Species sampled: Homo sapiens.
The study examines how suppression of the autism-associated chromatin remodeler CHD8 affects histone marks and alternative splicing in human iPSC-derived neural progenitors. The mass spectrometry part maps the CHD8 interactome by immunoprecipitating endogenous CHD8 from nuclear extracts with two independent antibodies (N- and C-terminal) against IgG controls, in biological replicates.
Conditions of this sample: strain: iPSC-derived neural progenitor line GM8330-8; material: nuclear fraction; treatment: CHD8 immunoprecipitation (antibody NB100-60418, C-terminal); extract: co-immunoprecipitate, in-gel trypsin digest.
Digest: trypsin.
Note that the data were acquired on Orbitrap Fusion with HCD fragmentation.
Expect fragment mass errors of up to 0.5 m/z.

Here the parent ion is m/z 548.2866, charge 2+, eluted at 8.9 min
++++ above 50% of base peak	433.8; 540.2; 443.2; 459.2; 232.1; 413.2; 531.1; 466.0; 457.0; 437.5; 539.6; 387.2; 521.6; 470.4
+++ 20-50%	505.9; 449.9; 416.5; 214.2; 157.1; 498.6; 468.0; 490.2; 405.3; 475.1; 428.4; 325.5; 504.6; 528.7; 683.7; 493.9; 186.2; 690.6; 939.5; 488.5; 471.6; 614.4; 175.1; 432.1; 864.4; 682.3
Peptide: RGPPGAAGAEGR
Confidence in the match: 90%
PTMs: none | Formula: C44H74N18O15 | Explained intensity: 23% | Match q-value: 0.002 | Protein: Collagen alpha-1(XI) chain (COL11A1, P12107) | Protein positions: 1362-1373 | Protein's organism: Homo sapiens | Order taken from the database: P3-G8, A9-E10
Interpreted peaks: y2 at 232.1; precursor-18^2 at 539.6; y11^2 at 470.4; b2 at 214.2; y1-18 at 157.1; a2 at 186.2; y11 at 939.5; y1 at 175.1; y4 at 432.1; b10 at 864.4